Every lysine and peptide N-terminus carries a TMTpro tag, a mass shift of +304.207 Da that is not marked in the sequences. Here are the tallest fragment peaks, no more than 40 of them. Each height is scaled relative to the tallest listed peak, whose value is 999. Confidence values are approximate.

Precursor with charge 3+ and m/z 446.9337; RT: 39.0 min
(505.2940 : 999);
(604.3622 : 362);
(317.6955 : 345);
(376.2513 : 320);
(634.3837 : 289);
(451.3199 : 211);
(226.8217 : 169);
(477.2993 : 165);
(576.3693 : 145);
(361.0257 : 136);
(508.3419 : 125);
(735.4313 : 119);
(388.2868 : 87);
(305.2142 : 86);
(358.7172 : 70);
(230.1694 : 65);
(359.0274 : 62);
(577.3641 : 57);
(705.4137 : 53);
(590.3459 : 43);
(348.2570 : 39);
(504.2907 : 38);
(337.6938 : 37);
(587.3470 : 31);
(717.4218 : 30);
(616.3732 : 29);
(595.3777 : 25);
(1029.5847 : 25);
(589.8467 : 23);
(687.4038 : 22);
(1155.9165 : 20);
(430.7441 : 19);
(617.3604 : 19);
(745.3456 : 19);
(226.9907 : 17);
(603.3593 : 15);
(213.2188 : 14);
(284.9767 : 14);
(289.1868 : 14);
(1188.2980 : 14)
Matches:
- AEVTGS[Dehydrated]GK: probable, 90%
Modifications: dehydration on S6
Elemental formula: C46[13C]14H101N11[15N]4O18
Monoisotopic mass: 1337.7800 Da
Precursor mass error: -0.6 ppm
Bond coverage: 7 of 7
Observed mass: 1337.779 Da
Fragment annotation:
289.1868 → y3++
305.2142 → intact tag
317.6955 → y4++
348.2570 → a1+
376.2513 → b1+
451.3199 → y1+
477.2993 → a2+
505.2940 → b2+
508.3419 → y2+
576.3693 → a3+
577.3641 → y3+
604.3622 → b3+
616.3732 → y4-H2O+
617.3604 → y4-NH3+
634.3837 → y4+
687.4038 → b4-H2O+
705.4137 → b4+
717.4218 → y5-H2O+
735.4313 → y5+

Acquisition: Digestion enzyme: trypsin. MS/MS acquired on Orbitrap Fusion Lumos.